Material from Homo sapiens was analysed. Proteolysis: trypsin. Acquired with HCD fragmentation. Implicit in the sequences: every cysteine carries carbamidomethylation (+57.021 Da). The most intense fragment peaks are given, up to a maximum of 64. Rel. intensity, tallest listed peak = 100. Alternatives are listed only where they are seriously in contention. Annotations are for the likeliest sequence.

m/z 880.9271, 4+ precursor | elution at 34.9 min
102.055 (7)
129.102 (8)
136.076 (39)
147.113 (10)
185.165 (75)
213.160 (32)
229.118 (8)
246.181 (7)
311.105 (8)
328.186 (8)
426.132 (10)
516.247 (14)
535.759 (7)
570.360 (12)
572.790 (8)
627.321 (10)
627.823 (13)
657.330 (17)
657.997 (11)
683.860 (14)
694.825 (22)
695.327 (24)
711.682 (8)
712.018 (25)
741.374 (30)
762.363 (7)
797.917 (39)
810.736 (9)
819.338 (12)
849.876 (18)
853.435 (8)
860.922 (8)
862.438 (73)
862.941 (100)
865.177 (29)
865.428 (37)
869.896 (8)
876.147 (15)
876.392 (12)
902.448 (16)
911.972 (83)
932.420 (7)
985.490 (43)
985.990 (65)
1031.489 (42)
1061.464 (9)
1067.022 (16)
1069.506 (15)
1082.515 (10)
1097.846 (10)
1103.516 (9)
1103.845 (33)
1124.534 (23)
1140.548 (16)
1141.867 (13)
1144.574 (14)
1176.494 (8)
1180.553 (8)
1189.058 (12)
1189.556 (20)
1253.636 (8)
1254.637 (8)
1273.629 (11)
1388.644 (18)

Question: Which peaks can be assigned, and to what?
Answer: 147.11 -> y1, 246.18 -> y2, 570.36 -> y5, 1069.51 -> y9, 1140.55 -> y10, 1253.64 -> y11, 627.32 -> y11²⁺, 683.86 -> y12²⁺, 741.37 -> y13²⁺, 797.92 -> y14²⁺, 862.44 -> y15²⁺, 911.97 -> y16²⁺, 985.49 -> y17²⁺, 657.33 -> y17³⁺, 1067.02 -> y18²⁺, 711.68 -> y18³⁺, 1124.53 -> y19²⁺, 1189.06 -> y20²⁺, 1103.52 -> y28³⁺, 213.16 -> b2, 328.19 -> b3, 902.45 -> b8, 1031.49 -> b9, 516.25 -> b9²⁺, 1144.57 -> b10, 572.79 -> b10²⁺, 1388.64 -> b12, 694.83 -> b12²⁺, 849.88 -> b14²⁺, 129.10 -> y1-H2O, 853.44 -> y15-H2O²⁺, 1180.55 -> y20-NH3²⁺, 185.17 -> a2, 229.12 -> internal-ID, 311.11 -> internal-YM[+15.9949], 426.13 -> internal-DYM[+15.9949], 102.06 -> immonium E, 136.08 -> immonium Y, 627.82 -> y11²⁺ 13C, 695.33 -> b12²⁺ 13C, 862.94 -> y15²⁺ 13C, 985.99 -> y17²⁺ 13C, 1103.85 -> y28³⁺ 13C, 1189.56 -> y20²⁺ 13C, 1254.64 -> y11 13C

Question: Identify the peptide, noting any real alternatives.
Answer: VIDTKSEEELEDYM[+15.9949]VEIDILASCDHPNIVK
Est. probability: 99%

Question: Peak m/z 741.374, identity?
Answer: mz=741.374; ion=y13²⁺; description=the last 13 residues (DILASCDHPNIVK), charge 2+